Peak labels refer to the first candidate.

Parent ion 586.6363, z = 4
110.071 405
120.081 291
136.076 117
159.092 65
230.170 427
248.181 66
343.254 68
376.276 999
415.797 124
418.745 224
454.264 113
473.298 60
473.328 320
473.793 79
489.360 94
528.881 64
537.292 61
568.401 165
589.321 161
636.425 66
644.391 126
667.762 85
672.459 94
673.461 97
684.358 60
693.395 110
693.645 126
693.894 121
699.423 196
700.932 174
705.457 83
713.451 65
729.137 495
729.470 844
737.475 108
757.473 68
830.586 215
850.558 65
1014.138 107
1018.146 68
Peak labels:
ion	m/z
tag ion	230.170
b1	343.254
y1	376.276
y3(2+)	415.797
b4(2+)	473.793
y5(2+)	528.881
internal LPK(tmt)	568.401
b3	589.321
b7(2+)	644.391
y11(3+)	667.762
b8(2+)	700.932
b9(2+)	757.473
y3	830.586
Peptide matches:
- (tmt)-LMDK(tmt)VELLLPK(tmt)K(tmt) - secure, 99%
Calculated mass: 2342.5146 Da
Share of listed intensity explained: 38%
Bonds covered: 7 of 11
From protein: Mitochondrial pyruvate carrier 2 (Mpc2, Q9D023)
Residues: 16-27
Protein's organism: Mus musculus
Neutral mass: 2342.516 Da

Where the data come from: The biological source of the sample is Mus musculus. The sample was digested using trypsin. Recorded with HCD fragmentation (instrument: Orbitrap Exploris 240).